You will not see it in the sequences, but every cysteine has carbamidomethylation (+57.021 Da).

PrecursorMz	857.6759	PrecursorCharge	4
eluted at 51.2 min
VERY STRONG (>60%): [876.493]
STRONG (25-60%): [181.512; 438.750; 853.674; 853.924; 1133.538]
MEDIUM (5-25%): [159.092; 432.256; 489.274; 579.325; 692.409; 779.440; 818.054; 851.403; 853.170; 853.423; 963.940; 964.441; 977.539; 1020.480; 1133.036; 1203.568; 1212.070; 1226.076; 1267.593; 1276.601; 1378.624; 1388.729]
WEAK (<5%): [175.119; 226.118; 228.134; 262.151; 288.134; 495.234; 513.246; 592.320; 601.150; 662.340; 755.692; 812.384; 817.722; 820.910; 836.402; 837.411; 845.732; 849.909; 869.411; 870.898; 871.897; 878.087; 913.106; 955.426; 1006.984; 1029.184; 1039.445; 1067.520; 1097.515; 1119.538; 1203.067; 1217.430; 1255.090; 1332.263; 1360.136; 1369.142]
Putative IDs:
#1 LNDADSSGAHAPIEPHQWLPGAWTPSLFGLSR, 99%
Calculated mass: 3426.6745 Da; Intensity explained: 83%; Bond coverage: 17 of 31; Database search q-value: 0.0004; Protein: Uncharacterized protein (CHLRE_16g680600v5, A0A2K3CV40); Observed mass: 3426.674 Da; Order not fixed by the main ion series: L1-N2, A4-A11, P12-E14, P15-Q17, P20-G21, G29-L30
Ion assignments: 876.493 is y8 | 438.750 is y8 2+ | 1133.538 is b22 2+ isotope | 853.674 is prec-NH3 4+ isotope | 853.924 is prec-NH3 4+ 2nd isotope | 853.423 is prec-NH3 4+ | 159.092 is W immonium | 1020.480 is b19 2+ | 851.403 is b24 3+ | 1133.036 is b22 2+ | 579.325 is y5 | 1276.601 is b24 2+ | 489.274 is y9 2+ | 779.440 is y7 | 1226.076 is b23 2+ | 818.054 is b23 3+ isotope | 432.256 is y4 | 977.539 is y9 | 853.170 is prec-H2O 4+ | 964.441 is b18 2+ isotope | 1267.593 is b24-H2O 2+ | 1388.729 is y13 | 692.409 is y6 | 963.940 is b18 2+ | 1378.624 is b14 | 817.722 is b23 3+ | 228.134 is b2 | 755.692 is b22 3+ | 1067.520 is y30 3+ | 1039.445 is b11 | 513.246 is int(PGAWT) | 1097.515 is b21 2+ | 955.426 is b18-NH3 2+ | 226.118 is int(PGA) | 1029.184 is y29 3+ | 662.340 is int(PHQWL) | 1360.136 is b26-NH3 2+ | 175.119 is y1 | 870.898 is b17 2+ | 288.134 is int(WT) | 262.151 is y2

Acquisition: Source species: Chlamydomonas reinhardtii. Deciliated cilia cross-linked in situ with 1 mM DSSO, acetone precipitated, reduced, alkylated, digested with trypsin/LysC, C18 desalted, fractionated by Superdex 30 size exclusion chromatography; Orbitrap Eclipse LC-MS with FAIMS at several compensation voltages. Recorded for this sample: strain: CC-4422 (dhc1b-3, mt+); genotype: dhc1b-3 temperature-sensitive dynein-2 heavy chain mutant; material: cilia; treatment: 34 °C for 10 hours, in situ DSSO cross-linking; medium: Tris-acetate-phosphate (TAP); extract: DSSO cross-linked peptides, size exclusion chromatography fraction; fraction: SEC A4. Digestion: trypsin. Measured on Orbitrap Eclipse.